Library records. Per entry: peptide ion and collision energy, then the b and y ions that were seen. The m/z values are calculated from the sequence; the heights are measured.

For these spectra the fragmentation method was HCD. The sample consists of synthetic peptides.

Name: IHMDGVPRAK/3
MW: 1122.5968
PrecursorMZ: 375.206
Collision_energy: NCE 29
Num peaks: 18
147.113 4 y1
218.150 2 y2
236.156 19 y4++
251.150 22 b2
277.623 2 b5++
314.200 2 y6++
371.714 2 y7++
374.251 3 y3
382.191 3 b3
437.234 3 y8++
471.304 100 y4
497.218 1 b4
505.764 8 y9++
554.239 21 b5
570.372 1 y5
627.394 13 y6
742.421 15 y7
873.461 5 y8

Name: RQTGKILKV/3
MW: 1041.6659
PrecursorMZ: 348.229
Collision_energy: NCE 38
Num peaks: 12
118.086 27 y1
246.181 38 y2
285.167 28 b2
286.169 1 b5++
342.711 19 b6++
359.265 8 y3
386.215 19 b3
443.236 62 b4
472.349 2 y4
571.331 100 b5
684.415 20 b6
797.499 3 b7

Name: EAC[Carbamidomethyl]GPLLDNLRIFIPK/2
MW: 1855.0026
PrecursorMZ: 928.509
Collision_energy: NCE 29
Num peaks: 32
147.113 8 y1
244.166 100 y2
357.250 8 y3
361.118 5 b3
418.139 3 b4
504.318 3 y4
617.402 1 y5
620.311 4 b11++
628.276 2 b6
676.853 7 b12++
719.943 7 y12++
741.360 5 b7
748.453 8 y13++
750.387 8 b13++
773.503 3 y6
806.929 6 b14++
828.469 12 y14++
856.387 2 b8
863.987 4 y15++
886.587 2 y7
1000.630 9 y8
1083.514 1 b10
1115.657 12 y9
1228.741 8 y10
1239.615 3 b11
1341.825 2 y11
1352.699 3 b12
1438.878 6 y12
1495.900 8 y13
1499.767 12 b13
1612.852 61 b14
1655.930 1 y14